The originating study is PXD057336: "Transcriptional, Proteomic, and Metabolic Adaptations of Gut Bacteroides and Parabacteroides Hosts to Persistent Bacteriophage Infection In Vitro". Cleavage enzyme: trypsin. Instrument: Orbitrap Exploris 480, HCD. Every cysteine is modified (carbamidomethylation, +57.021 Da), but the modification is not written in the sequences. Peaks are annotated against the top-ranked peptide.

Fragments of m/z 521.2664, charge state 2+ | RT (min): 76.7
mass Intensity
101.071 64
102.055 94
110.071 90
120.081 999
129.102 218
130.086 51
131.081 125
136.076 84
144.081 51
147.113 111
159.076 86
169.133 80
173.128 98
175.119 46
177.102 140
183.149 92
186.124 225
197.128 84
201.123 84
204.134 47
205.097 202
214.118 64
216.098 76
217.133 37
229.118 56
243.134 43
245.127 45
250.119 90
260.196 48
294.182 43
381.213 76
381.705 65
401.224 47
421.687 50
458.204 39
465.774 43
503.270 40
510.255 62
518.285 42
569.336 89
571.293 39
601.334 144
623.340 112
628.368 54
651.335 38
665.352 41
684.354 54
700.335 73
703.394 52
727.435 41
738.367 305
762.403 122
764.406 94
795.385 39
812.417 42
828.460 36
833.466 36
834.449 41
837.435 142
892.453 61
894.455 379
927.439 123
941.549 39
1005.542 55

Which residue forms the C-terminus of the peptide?
The residue is lysine (K).

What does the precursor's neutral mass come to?
It comes to 1040.518 Da, via (m/z − 1.00728) × 2.

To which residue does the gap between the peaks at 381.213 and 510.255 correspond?
The step is 129.042; glutamate (E) has residue mass 129.043 and matches it.

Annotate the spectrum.
mz,ion
147.113,y1 +K
294.182,y2 +F
381.213,y3 +S
510.255,y4 +E
623.340,y5 +I
738.367,y6 +D
837.435,y7 +V
894.455,y8 +G
205.097,b2 +FG
129.102,y1-H2O
130.086,y1-NH3
177.102,a2
201.123,int DI-CO
229.118,int DI
243.134,int IE
102.055,Imm-E
120.081,Imm-F

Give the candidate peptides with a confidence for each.
FGVDIESFK
Match confidence: high, 99%
Another precursor seems to contribute: IKLASDVAPFLEEK/3 at m/z 520.63, with y4 518.285, b6 628.368, y5 665.352, b7 727.435, y6 762.403